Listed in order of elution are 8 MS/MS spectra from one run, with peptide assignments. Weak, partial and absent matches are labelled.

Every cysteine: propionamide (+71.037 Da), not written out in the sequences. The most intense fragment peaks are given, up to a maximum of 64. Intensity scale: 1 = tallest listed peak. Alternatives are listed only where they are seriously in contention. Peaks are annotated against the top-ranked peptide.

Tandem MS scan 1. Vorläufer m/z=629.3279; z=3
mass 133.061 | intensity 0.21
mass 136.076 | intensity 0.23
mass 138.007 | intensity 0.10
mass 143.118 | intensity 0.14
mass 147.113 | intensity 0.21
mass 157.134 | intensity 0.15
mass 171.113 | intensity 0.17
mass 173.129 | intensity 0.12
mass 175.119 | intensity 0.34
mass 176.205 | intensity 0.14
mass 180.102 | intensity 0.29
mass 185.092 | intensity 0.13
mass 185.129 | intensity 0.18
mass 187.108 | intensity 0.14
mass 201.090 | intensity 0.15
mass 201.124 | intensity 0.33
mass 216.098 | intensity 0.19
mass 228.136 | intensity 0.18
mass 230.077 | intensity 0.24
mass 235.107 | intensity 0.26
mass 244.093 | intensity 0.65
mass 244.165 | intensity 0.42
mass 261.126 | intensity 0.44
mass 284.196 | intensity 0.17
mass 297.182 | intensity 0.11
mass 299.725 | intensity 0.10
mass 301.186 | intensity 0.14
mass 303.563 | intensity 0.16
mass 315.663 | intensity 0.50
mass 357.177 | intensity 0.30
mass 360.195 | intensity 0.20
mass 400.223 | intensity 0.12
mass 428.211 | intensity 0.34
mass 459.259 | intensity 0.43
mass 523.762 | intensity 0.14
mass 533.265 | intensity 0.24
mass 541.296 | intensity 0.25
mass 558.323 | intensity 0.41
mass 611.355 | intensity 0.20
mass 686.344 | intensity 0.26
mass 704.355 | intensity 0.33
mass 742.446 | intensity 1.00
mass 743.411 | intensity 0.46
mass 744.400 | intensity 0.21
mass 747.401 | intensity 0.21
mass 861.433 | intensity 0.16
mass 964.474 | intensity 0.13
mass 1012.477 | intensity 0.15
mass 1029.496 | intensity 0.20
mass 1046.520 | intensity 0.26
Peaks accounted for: 175.119 [y1] | 533.265 [y5] | 315.663 [y6 2+] | 743.411 [y7] | 244.093 [b2] | 357.177 [b3] | 428.211 [b4] | 541.296 [b5] | 1029.496 [b10] | 1012.477 [b10-NH3] | 216.098 [a2]
Top candidate: DQLALSQADSLLPSEAAR as its M+1 isotope, 99%
Molecular formula: C79H133N23O30 | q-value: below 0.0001 | Stretches of unproven order: D1-Q2, S6-S10, S14-A17

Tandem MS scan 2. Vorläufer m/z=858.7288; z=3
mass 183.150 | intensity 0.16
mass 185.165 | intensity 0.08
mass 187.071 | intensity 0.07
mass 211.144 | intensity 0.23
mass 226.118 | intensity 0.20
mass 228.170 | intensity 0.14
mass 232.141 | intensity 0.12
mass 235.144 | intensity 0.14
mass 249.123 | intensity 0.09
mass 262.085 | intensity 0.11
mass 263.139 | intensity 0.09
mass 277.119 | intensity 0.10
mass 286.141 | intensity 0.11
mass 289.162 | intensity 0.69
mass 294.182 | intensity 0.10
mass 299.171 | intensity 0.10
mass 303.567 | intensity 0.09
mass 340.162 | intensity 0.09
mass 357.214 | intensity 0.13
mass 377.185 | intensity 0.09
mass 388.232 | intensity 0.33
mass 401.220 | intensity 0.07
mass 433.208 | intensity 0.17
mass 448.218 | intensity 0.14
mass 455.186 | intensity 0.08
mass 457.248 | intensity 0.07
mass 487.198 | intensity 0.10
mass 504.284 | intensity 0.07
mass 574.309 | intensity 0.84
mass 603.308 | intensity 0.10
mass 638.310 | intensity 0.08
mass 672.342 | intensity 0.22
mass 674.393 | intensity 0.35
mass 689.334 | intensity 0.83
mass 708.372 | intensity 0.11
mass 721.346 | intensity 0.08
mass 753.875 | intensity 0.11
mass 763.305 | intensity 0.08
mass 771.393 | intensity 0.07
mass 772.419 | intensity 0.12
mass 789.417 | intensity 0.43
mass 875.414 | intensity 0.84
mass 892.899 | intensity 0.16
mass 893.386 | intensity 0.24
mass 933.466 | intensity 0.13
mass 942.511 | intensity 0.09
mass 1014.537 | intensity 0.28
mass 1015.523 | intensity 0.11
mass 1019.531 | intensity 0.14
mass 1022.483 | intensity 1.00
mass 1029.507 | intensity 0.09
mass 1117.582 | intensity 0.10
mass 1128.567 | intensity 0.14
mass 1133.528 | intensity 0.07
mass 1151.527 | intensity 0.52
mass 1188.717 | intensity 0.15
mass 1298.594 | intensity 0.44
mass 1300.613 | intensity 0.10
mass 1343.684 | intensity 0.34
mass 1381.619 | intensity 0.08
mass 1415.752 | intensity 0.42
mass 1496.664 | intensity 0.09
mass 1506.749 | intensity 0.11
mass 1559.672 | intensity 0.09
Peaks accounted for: 232.141 [y2] | 289.162 [y3] | 388.232 [y4] | 574.309 [y5] | 689.334 [y6] | 875.414 [y7] | 1022.483 [y8] | 1151.527 [y9] | 1298.594 [y10] | 1559.672 [y12] | 892.899 [y14 2+] | 228.170 [b2] | 357.214 [b3] | 504.284 [b4] | 674.393 [b6] | 789.417 [b7] | 1014.537 [b9] | 1128.567 [b10] | 638.310 [b11 2+] | 1133.528 [y9-H2O] | 211.144 [b2-NH3] | 771.393 [b7-H2O] | 226.118 [internal PQ] | 249.123 [internal EF-CO] | 262.085 [internal NM[+15.9949]] | 277.119 [internal EF] | 286.141 [internal GID] | 340.162 [internal PQN] | 433.208 [internal FGID] | 455.186 [internal DPQN] | 487.198 [internal PQNM[+15.9949]] | 763.305 [internal PQNM[+15.9949]FE]
Top candidate: VKEFGIDPQNM[+15.9949]FEFWDWVGGR as its M+1 isotope, 85%
Molecular formula: C120H165N29O33S | Protein match: Glucose-6-phosphate isomerase (GPI, Q3ZBD7) | Stretches of unproven order: V1-K2, G5-I6, P8-Q9, G20-R21

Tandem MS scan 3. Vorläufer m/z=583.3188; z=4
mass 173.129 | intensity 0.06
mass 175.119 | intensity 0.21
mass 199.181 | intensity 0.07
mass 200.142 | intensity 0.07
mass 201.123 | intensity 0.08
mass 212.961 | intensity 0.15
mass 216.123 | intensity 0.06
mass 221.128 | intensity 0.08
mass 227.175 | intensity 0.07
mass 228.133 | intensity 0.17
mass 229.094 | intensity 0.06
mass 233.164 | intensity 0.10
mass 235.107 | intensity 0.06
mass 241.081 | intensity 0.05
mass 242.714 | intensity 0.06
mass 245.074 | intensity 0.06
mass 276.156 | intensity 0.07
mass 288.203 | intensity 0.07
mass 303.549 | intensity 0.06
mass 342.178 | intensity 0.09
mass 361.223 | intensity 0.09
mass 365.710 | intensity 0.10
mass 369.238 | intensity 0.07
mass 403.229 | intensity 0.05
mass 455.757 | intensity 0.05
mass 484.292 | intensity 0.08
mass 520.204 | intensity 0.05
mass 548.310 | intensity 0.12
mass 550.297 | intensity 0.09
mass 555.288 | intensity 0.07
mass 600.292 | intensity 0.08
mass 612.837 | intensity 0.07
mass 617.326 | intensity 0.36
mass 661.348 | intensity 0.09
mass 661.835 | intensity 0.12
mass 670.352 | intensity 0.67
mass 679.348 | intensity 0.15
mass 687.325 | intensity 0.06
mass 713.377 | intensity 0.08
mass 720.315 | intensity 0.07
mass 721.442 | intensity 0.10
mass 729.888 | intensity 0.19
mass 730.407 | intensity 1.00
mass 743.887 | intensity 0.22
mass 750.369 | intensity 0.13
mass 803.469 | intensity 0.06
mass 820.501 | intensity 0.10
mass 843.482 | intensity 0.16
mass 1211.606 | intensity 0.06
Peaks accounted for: 276.156 [y2] | 617.326 [y5] | 730.407 [y6] | 365.710 [y6 2+] | 843.482 [y7] | 721.442 [b6] | 361.223 [b6 2+] | 820.501 [b7] | 484.292 [b8 2+] | 548.310 [b9 2+] | 612.837 [b10 2+] | 670.352 [b11 2+] | 743.887 [b12 2+] | 600.292 [y5-NH3] | 713.377 [y6-NH3] | 803.469 [b7-NH3] | 661.348 [b11-H2O 2+] | 661.835 [b11-NH3 2+] | 199.181 [internal LL-CO] | 227.175 [internal LL] | 228.133 [internal LN] | 229.094 [internal NN] | 342.178 [internal LNN] | 520.204 [internal FQED]
Top candidate: KTQLLHVFQEDFILNNLEK as its M+1 isotope, 99%
Molecular formula: C107H169N27O31 | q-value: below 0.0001 | Protein match: Dmx like 1 (DMXL1, A0A3Q1NC20) | Stretches of unproven order: K1-H6, N15-L17, E18-K19

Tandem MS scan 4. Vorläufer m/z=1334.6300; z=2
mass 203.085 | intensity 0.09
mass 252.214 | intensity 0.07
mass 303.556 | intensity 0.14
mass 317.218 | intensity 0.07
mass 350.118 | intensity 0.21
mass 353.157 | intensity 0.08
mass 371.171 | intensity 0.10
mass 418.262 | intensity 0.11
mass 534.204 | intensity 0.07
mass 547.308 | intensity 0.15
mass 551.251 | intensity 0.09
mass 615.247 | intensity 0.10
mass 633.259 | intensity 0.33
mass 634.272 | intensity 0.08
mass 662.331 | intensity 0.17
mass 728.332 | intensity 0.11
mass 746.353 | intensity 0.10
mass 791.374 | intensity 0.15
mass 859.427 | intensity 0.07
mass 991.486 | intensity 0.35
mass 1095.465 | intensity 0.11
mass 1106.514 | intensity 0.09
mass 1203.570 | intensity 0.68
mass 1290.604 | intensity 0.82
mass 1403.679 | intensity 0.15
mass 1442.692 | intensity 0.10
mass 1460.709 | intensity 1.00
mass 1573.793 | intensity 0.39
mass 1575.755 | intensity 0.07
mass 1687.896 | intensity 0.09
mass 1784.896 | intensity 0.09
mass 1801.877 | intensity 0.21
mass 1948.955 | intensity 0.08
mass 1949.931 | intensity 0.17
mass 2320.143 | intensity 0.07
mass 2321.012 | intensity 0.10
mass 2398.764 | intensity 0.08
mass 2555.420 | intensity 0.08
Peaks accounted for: 317.218 [y3] | 418.262 [y4] | 547.308 [y5] | 662.331 [y6] | 791.374 [y7] | 991.486 [y9] | 1106.514 [y10] | 1203.570 [y11] | 1290.604 [y12] | 1403.679 [y13] | 1460.709 [y14] | 1573.793 [y15] | 1801.877 [y17] | 1948.955 [y18] | 203.085 [b2] | 350.118 [b3] | 534.204 [b5] | 1095.465 [b9] | 1442.692 [y14-H2O] | 1784.896 [y17-NH3] | 353.157 [internal PSW-H2O] | 371.171 [internal PSW]
Top candidate: MAM[+15.9949]PSWFDIIGLSPDSLEDETGIK, 90% or M[+15.9949]AMPSWFDIIGLSPDSLEDETGIK, 10%
Localization is not certain.
Molecular formula: C118H182N26O40S2 | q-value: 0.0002 | Stretches of unproven order: M1-A2, P4-S5, D8-I9, S16-L17, G22-K24

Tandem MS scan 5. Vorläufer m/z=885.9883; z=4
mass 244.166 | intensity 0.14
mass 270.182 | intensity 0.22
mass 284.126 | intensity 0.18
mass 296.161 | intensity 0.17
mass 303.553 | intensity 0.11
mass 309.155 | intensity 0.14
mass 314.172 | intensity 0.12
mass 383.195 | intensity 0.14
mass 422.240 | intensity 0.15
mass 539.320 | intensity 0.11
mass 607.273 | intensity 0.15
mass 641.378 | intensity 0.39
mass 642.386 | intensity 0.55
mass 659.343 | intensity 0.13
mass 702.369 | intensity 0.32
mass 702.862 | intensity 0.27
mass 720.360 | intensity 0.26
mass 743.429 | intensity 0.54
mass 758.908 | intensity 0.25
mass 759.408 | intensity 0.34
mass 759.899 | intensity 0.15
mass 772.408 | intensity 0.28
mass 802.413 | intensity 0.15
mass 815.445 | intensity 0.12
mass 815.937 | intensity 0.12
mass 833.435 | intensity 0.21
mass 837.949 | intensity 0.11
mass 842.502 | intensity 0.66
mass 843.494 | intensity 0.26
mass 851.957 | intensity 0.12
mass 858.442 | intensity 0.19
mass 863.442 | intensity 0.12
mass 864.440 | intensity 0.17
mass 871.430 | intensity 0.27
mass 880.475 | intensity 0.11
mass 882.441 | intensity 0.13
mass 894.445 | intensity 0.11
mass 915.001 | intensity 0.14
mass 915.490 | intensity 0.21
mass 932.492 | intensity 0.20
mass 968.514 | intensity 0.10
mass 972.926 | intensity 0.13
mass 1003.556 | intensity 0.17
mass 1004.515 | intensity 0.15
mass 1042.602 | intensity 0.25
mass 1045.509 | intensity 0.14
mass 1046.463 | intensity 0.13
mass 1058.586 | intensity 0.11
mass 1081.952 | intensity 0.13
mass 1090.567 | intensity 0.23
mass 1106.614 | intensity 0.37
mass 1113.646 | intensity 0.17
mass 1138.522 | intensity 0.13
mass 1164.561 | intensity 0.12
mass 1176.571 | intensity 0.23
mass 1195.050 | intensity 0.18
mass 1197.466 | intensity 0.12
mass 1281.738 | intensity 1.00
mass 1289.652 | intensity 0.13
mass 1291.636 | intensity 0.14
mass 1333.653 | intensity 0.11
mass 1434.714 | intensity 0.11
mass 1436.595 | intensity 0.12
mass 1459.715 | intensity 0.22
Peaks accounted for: 642.386 [y6] | 743.429 [y7] | 842.502 [y8] | 1042.602 [y10] | 1113.646 [y11] | 1281.738 [y13] | 641.378 [y13 2+] | 702.369 [b14 2+] | 758.908 [b15 2+] | 815.445 [b16 2+] | 915.001 [b19 2+] | 1003.556 [y22-NH3 2+] | 284.126 [internal PAD] | 383.195 [internal PADV] | 539.320 [internal PAASLV] | 759.408 [b15 2+ isotope]
Top candidate: LLLADENGHVGGINLLAAGAMAGVPAASLVTPADVIK as its M+2 isotope, 70% or LLLADEN[+0.9840]GHVGGINLLAAGAMAGVPAASLVTPADVIK as its M+1 isotope, 15%
The extra dalton could be deamidation or an isotope peak.
Protein match: Solute carrier family 25 member 12 (SLC25A12, A0AAA9SCC8)

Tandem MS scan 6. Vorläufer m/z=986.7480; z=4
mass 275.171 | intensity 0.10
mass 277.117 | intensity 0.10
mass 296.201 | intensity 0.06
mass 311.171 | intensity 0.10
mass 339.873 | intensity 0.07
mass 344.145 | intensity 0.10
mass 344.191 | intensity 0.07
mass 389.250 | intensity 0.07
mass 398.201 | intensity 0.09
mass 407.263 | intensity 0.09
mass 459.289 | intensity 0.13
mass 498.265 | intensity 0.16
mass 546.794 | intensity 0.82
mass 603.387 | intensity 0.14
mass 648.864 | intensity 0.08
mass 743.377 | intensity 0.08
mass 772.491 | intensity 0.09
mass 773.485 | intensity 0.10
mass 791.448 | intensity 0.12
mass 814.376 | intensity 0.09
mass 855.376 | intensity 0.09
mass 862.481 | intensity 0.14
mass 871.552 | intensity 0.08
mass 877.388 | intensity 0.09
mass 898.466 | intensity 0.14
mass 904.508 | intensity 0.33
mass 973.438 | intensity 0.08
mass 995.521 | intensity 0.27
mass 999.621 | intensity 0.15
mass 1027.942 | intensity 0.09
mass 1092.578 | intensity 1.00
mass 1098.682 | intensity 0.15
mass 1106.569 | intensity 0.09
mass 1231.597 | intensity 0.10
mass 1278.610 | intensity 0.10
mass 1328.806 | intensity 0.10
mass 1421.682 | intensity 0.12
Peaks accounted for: 275.171 [y3] | 459.289 [y5] | 772.491 [y8] | 871.552 [y9] | 999.621 [y10] | 1098.682 [y11] | 1278.610 [b12]
Top candidate: AMVSYGMNPVDLFEANDLFESGNLTQVQVSLLALAGK as its M+2 isotope, 45%

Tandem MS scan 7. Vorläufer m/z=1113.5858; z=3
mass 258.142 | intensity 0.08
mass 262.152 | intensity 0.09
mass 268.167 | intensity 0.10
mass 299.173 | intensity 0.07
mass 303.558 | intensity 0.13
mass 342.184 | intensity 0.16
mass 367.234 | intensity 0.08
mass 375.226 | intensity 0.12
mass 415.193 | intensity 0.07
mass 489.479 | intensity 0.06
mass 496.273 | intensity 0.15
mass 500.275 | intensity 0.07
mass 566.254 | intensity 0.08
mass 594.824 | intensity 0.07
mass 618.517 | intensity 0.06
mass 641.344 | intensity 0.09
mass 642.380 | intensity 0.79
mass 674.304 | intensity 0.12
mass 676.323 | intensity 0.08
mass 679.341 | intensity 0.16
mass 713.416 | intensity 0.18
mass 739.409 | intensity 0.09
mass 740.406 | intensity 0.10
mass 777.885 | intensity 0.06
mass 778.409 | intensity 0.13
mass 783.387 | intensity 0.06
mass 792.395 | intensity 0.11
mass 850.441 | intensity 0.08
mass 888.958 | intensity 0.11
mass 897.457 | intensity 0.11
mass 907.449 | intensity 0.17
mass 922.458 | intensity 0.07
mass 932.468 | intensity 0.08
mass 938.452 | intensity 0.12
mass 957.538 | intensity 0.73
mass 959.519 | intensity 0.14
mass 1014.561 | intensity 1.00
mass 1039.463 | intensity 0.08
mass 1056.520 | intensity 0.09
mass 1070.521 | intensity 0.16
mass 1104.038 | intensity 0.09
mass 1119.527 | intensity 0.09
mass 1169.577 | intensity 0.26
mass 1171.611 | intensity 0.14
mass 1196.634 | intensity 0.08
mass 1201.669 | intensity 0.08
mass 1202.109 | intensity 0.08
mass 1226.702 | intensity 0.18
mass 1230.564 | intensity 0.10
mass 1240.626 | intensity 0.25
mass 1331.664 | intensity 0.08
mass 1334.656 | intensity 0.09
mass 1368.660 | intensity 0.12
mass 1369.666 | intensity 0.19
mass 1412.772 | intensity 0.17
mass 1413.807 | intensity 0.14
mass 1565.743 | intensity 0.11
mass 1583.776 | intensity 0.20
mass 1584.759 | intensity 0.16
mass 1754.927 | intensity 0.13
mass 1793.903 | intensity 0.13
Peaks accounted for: 375.226 [y3] | 642.380 [y6] | 713.416 [y7] | 957.538 [y9] | 1014.561 [y10] | 1226.702 [y12] | 1412.772 [y13] | 566.254 [b5] | 679.341 [b6] | 778.409 [b7] | 907.449 [b8] | 1070.521 [b9] | 1169.577 [b10] | 1240.626 [b11] | 1368.660 [b12] | 1583.776 [b14] | 792.395 [b14 2+] | 1793.903 [b16] | 897.457 [b16 2+] | 258.142 [y2-H2O] | 676.323 [b12-NH3 2+] | 1565.743 [b14-H2O] | 783.387 [b14-H2O 2+] | 1104.038 [b19-NH3 2+] | 268.167 [internal PGI] | 299.173 [internal VAQ] | 342.184 [internal PIM] | 367.234 [internal LVGP] | 415.193 [internal AQNT] | 496.273 [internal PGIVE] | 641.344 [internal PIMWL] | 1369.666 [b12 isotope]
Top candidate: EALDHLVEYVAQNTPIMWLVGPFAPGIVEK as its M+2 isotope, 98%
Molecular formula: C156H238N36O43S | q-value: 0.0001 | Protein match: Perilipin (PLIN3, Q3SX32) | Stretches of unproven order: E1-H5, N13-T14, P15-I16, L19-V20, P22-F23, P25-I27, V28-K30

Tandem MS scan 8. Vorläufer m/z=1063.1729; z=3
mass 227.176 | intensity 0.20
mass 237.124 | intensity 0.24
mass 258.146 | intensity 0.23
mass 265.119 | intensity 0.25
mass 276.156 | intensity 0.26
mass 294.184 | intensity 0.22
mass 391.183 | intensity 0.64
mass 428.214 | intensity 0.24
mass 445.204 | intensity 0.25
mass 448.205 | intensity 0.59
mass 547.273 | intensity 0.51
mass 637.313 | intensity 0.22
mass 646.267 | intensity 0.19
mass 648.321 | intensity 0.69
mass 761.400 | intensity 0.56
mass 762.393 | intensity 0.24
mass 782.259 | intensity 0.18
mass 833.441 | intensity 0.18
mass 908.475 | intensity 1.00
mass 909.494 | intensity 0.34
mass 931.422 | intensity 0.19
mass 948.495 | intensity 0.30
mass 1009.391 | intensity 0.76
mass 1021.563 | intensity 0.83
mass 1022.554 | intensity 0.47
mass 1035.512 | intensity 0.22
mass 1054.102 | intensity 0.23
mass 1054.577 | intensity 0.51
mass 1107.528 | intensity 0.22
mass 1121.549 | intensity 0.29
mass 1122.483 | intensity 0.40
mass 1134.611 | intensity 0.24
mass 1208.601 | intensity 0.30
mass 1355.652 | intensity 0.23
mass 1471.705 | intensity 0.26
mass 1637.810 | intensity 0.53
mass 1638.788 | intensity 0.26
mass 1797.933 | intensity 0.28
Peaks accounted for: 276.156 [y2] | 391.183 [y3] | 448.205 [y4] | 547.273 [y5] | 648.321 [y6] | 761.400 [y7] | 908.475 [y8] | 1021.563 [y9] | 1637.810 [y15] | 782.259 [b7] | 1009.391 [b9] | 1122.483 [b10] | 258.146 [y2-H2O] | 227.176 [internal II] | 428.214 [internal IANE]
Top candidate: DGDSEFMNIIANEIGSEETLLFLTVGDEK as its M+1 isotope, 85%
Molecular formula: C138H216N32O52S | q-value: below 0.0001 | Stretches of unproven order: D1-M7, N8-I9, A11-I14, G15-L20, E28-K29

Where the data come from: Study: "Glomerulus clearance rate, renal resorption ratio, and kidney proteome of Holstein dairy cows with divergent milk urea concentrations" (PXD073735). Source species: Bos taurus. The sample: strain: German Holstein; material: kidney cortex and medulla; medium: total mixed ration, 15% crude protein. Digestion was done with trypsin. MS/MS acquired on Q Exactive HF.